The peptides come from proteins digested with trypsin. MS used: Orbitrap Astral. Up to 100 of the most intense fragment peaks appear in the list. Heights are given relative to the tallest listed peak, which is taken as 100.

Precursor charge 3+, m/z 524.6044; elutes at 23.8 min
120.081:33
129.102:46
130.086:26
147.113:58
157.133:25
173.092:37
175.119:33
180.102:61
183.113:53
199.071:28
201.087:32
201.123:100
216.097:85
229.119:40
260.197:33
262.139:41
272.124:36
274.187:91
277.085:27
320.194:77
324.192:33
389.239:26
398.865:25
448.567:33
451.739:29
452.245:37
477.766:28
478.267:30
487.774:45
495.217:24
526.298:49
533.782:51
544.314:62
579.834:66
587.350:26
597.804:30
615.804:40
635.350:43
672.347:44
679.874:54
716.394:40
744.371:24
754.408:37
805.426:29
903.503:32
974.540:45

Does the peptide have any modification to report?
Yes, report oxidation on M4.

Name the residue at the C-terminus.
K (lysine).

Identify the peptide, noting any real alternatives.
EVLM[Oxidation]ESIDIHELK, probability 0.99

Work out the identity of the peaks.
y1 at 147.11; y2 at 260.20; y3 at 389.24; y4 at 526.30; y5²⁺ at 320.19; y6 at 754.41; y8²⁺ at 477.77; y10²⁺ at 615.80; y11²⁺ at 672.35; y11³⁺ at 448.57; b2 at 229.12; y1-H2O at 129.10; y1-NH3 at 130.09; b3-H2O at 324.19; a2 at 201.12; internal DIHE at 495.22; y8²⁺ 13C at 478.27